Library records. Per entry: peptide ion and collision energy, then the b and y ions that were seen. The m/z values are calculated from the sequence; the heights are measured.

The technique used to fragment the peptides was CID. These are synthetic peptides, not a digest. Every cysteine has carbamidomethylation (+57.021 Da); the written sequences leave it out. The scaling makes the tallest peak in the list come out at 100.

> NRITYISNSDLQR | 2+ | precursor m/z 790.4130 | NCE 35
271.151 ... 3 b2
366.685 ... 2 y6++
381.219 ... 3 b6++
384.235 ... 2 b3
416.262 ... 55 y3
485.283 ... 4 b4
531.289 ... 2 y4
548.275 ... 2 y9++
618.321 ... 4 y5
639.328 ... 1 b11++
648.346 ... 6 b5
703.357 ... 2 b12++
732.363 ... 6 y6
733.392 ... 18 y12++
761.430 ... 19 b6
819.396 ... 21 y7
848.462 ... 3 b7
932.480 ... 13 y8
962.505 ... 5 b8
1049.537 ... 5 b9
1095.543 ... 12 y9
1164.564 ... 100 b10
1196.591 ... 20 y10
1277.648 ... 8 b11
1309.675 ... 18 y11
1405.707 ... 14 b12

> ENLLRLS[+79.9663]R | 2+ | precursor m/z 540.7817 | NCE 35
175.119 ... 17 y1
244.093 ... 45 b2
306.155 ... 4 y4++
313.685 ... 19 b5++
342.117 ... 100 y2
357.177 ... 59 b3
362.697 ... 6 y5++
370.227 ... 28 b6++
419.239 ... 11 y6++
453.726 ... 30 b7++
455.201 ... 76 y3
470.261 ... 18 b4
476.260 ... 68 y7++
611.302 ... 35 y4
626.362 ... 32 b5
724.387 ... 40 y5
739.446 ... 23 b6
837.471 ... 17 y6
906.444 ... 17 b7
951.514 ... 11 y7

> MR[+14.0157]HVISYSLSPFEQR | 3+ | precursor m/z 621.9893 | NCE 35
216.614 ... 1 y3++
290.148 ... 1 y4++
302.165 ... 1 b2
303.178 ... 6 y2
326.192 ... 6 b5++
338.674 ... 34 y5++
369.708 ... 5 b6++
382.190 ... 15 y6++
432.220 ... 5 y3
439.223 ... 4 b3
451.239 ... 23 b7++
482.248 ... 3 y8++
494.755 ... 29 b8++
538.292 ... 13 b4
551.297 ... 32 b9++
563.780 ... 7 y9++
579.289 ... 11 y4
594.813 ... 92 b10++
607.296 ... 14 y10++
643.340 ... 3 b11++
651.376 ... 11 b5
663.838 ... 1 y11++
676.341 ... 100 y5
716.874 ... 3 b12++
738.408 ... 19 b6
763.373 ... 80 y6
781.395 ... 9 b13++
845.424 ... 7 b14++
876.457 ... 16 y7
901.471 ... 5 b7
963.489 ... 10 y8
988.503 ... 3 b8
1101.587 ... 7 b9
1126.553 ... 2 y9
1188.619 ... 8 b10
1213.585 ... 3 y10

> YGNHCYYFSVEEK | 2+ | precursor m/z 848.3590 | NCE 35
276.155 ... 12 y2
335.135 ... 2 b3
369.687 ... 2 y6++
405.198 ... 13 y3
472.194 ... 17 b4
479.679 ... 2 b7++
504.266 ... 11 y4
591.298 ... 38 y5
596.729 ... 2 b9++
612.766 ... 2 y9++
632.225 ... 29 b5
646.264 ... 2 b10++
681.295 ... 100 y10++
710.785 ... 7 b11++
738.367 ... 75 y6
766.827 ... 33 y12++
775.306 ... 6 b12++
795.288 ... 29 b6
901.430 ... 42 y7
958.351 ... 32 b7
1064.494 ... 63 y8
1105.420 ... 45 b8
1192.452 ... 17 b9
1224.524 ... 88 y9
1291.520 ... 20 b10
1361.583 ... 14 y10
1420.563 ... 48 b11
1532.647 ... 4 y12
1549.605 ... 23 b12

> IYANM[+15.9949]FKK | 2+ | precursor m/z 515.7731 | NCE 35
275.208 ... 2 y2
277.155 ... 24 b2
348.192 ... 4 b3
377.699 ... 13 y6++
422.276 ... 3 y3
459.231 ... 55 y7++
569.312 ... 3 y4
609.270 ... 2 b5
683.354 ... 13 y5
754.392 ... 100 y6
756.339 ... 5 b6
884.433 ... 12 b7
917.455 ... 14 y7

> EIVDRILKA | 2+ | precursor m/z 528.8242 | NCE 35
218.150 ... 32 y2
243.134 ... 19 b2
300.713 ... 9 y5++
331.234 ... 10 y3
342.202 ... 2 b3
358.227 ... 4 y6++
363.711 ... 5 b6++
407.761 ... 31 y7++
420.253 ... 2 b7++
444.318 ... 2 y4
457.229 ... 10 b4
464.303 ... 24 y8++
484.300 ... 39 b8++
600.419 ... 35 y5
613.330 ... 5 b5
715.446 ... 25 y6
726.414 ... 34 b6
814.515 ... 59 y7
839.499 ... 100 b7

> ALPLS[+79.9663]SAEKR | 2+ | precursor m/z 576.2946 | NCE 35
175.119 ... 3 y1
185.128 ... 1 b2
282.181 ... 1 b3
303.214 ... 7 y2
395.265 ... 7 b4
435.708 ... 42 y7++
484.234 ... 100 y8++
503.294 ... 2 y4
540.776 ... 1 y9++
757.324 ... 2 y6
849.375 ... 2 b8
870.408 ... 2 y7
967.461 ... 5 y8

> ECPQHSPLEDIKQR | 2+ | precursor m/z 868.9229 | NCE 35
431.272 ... 7 y3
544.357 ... 37 y4
611.831 ... 17 y10++
652.251 ... 10 b5
659.383 ... 13 y5
724.386 ... 100 y12++
739.283 ... 17 b6
788.426 ... 3 y6
804.402 ... 43 y13++
836.336 ... 10 b7
998.563 ... 63 y8
1078.462 ... 7 b9
1085.595 ... 57 y9
1193.489 ... 17 b10
1222.654 ... 20 y10
1447.765 ... 3 y12

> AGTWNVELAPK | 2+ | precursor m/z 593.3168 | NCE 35
230.114 ... 5 b3
244.166 ... 63 y2
315.203 ... 68 y3
416.193 ... 11 b4
428.287 ... 26 y4
478.764 ... 26 y8++
529.287 ... 63 y9++
530.236 ... 16 b5
557.329 ... 89 y5
629.304 ... 21 b6
656.398 ... 47 y6
758.347 ... 11 b7
770.441 ... 100 y7
871.431 ... 47 b8
942.468 ... 68 b9
956.520 ... 42 y8

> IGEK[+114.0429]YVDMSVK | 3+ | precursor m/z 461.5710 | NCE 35
147.113 ... 2 y1
171.113 ... 8 b2
232.631 ... 2 y4++
271.650 ... 2 b4++
290.144 ... 5 y5++
300.155 ... 4 b3
333.213 ... 7 y3
339.678 ... 39 y6++
353.182 ... 12 b5++
402.716 ... 42 b6++
421.210 ... 4 y7++
525.750 ... 3 b8++
542.293 ... 8 b4
569.266 ... 3 b9++
579.281 ... 100 y5
606.800 ... 46 y9++
618.800 ... 3 b10++
635.311 ... 24 y10++
678.349 ... 19 y6
705.357 ... 19 b5
804.425 ... 3 b6
841.412 ... 2 y7
919.452 ... 1 b7

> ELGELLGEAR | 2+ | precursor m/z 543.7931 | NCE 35
175.119 ... 2 y1
243.134 ... 5 b2
246.156 ... 20 y2
300.155 ... 11 b3
375.199 ... 8 y3
422.730 ... 3 y8++
429.198 ... 4 b4
432.220 ... 100 y4
479.272 ... 2 y9++
655.366 ... 16 b6
658.388 ... 36 y6
712.388 ... 2 b7
787.431 ... 2 y7
841.430 ... 3 b8
844.452 ... 20 y8
912.467 ... 1 b9

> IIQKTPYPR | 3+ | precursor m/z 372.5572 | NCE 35
175.119 ... 4 y1
227.175 ... 36 b2
242.168 ... 1 b4++
266.648 ... 10 y4++
272.172 ... 10 y2
292.692 ... 6 b5++
317.171 ... 4 y5++
341.218 ... 4 b6++
355.234 ... 17 b3
381.219 ... 6 y6++
422.750 ... 7 b7++
435.235 ... 3 y3
445.248 ... 100 y7++
471.276 ... 1 b8++
483.329 ... 3 b4
501.790 ... 51 y8++
532.288 ... 14 y4
584.377 ... 3 b5
633.336 ... 4 y5

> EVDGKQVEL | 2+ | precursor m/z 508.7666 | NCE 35
229.118 ... 36 b2
261.145 ... 53 y2
329.164 ... 17 b6++
344.145 ... 13 b3
360.213 ... 15 y3
378.698 ... 9 b7++
394.711 ... 53 y7++
401.167 ... 4 b4
443.219 ... 100 b8++
444.245 ... 38 y8++
488.271 ... 13 y4
529.262 ... 6 b5
616.366 ... 9 y5
657.320 ... 23 b6
673.388 ... 26 y6
756.389 ... 47 b7
788.415 ... 89 y7
885.431 ... 53 b8
887.483 ... 4 y8

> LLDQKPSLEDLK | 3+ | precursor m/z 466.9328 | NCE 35
227.175 ... 8 b2
260.197 ... 10 y2
342.202 ... 2 b3
401.221 ... 1 y7++
529.298 ... 4 y9++
570.301 ... 12 b10++
586.812 ... 100 y10++
643.354 ... 9 y11++
801.435 ... 2 y7